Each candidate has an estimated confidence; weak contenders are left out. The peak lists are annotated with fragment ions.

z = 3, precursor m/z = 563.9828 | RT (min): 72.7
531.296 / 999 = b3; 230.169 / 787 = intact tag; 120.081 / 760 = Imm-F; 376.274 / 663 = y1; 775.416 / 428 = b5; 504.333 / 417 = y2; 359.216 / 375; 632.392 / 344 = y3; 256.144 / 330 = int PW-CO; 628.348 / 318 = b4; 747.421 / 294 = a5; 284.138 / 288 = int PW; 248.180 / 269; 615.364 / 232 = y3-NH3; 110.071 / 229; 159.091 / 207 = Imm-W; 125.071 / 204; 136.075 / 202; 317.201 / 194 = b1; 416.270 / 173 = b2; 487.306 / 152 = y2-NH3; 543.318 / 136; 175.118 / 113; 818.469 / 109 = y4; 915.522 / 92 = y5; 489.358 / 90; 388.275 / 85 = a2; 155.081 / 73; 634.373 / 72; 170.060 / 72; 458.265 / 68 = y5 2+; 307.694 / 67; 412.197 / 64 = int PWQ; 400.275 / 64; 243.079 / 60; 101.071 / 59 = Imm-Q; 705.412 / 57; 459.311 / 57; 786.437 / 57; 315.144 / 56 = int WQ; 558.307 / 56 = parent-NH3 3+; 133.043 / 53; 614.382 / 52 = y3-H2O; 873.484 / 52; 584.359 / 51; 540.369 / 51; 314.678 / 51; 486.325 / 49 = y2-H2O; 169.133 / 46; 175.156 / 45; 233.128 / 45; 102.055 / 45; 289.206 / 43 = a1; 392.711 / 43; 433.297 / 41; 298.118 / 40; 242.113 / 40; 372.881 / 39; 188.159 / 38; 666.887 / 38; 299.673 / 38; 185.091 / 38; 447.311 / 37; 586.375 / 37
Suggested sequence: (tmt)-SVDPFPWQQK(tmt)
Reliability: secure
Competing matches: nothing close
PTMs: a TMT 6/10/11-plex tag on the N-terminus and a TMT 6/10/11-plex tag on K10; Formula: C74[13C]8H122N16[15N]2O20; Bonds covered: 9 of 9; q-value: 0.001; Source protein: LIM domain kinase 2 (Limk2, O54785); Position in protein: 419-428; Residues the ladder does not order: none

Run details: Organism of origin: Mus musculus. Conditions of this sample: material: CD4+ T cell blasts; extract: streptavidin affinity purification; mixed: p110δ-AviTag vs control pull-down, unstimulated vs TCR-stimulated. The protease here was trypsin. Instrument: Q Exactive Plus; fragmentation: HCD.